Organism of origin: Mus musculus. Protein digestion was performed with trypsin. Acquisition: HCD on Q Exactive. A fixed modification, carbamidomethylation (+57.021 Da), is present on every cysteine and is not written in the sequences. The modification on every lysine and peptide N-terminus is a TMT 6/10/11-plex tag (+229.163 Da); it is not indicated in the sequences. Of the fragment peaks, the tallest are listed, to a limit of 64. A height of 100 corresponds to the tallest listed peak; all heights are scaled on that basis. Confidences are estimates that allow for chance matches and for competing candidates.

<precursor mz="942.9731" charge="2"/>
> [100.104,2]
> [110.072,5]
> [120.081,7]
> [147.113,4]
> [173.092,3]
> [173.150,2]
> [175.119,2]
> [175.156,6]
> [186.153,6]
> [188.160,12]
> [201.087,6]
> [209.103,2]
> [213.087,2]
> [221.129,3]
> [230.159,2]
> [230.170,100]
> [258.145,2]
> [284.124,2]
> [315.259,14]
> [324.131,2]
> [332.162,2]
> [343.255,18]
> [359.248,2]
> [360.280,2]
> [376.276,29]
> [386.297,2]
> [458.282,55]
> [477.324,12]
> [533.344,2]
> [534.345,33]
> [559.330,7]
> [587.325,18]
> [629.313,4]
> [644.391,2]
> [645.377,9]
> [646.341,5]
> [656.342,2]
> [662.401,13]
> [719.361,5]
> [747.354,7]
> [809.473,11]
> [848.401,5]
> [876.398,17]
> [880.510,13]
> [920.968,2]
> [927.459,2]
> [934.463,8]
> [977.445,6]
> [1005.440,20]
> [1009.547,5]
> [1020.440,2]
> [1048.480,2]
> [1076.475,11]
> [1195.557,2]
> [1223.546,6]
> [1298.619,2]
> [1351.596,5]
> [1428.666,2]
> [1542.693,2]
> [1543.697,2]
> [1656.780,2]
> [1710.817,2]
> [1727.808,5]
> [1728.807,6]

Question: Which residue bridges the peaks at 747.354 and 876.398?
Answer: With a residue mass of 129.043, glutamate (E) matches the gap of 129.044.

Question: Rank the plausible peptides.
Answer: LDECEEAFQGTK
Assignment confidence: 99%

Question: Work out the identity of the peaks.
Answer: 376.276: y1, 477.324: y2, 534.345: y3, 662.401: y4, 809.473: y5, 880.510: y6, 1009.547: y7, 1298.619: y9, 1542.693: y11, 343.255: b1, 458.282: b2, 587.325: b3, 747.354: b4, 876.398: b5, 1005.440: b6, 1076.475: b7, 1223.546: b8, 1351.596: b9, 359.248: y1-NH3, 644.391: y4-H2O, 645.377: y4-NH3, 315.259: a1, 559.330: a3, 719.361: a4, 848.401: a5, 977.445: a6, 1048.480: a7, 1195.557: a8, 934.463: precursor-NH3^2, 173.092: int. EA-CO, 201.087: int. EA, 120.081: imm. F, 230.170: intact tag, 1543.697: y11 M+1

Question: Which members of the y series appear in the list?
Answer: y1, y2, y3, y4, y5, y6, y7, y9 and y11.

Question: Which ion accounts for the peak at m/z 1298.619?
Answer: Peak m/z 1298.619 -> y9: the last 9 residues (CEEAFQGTK), charge 1+.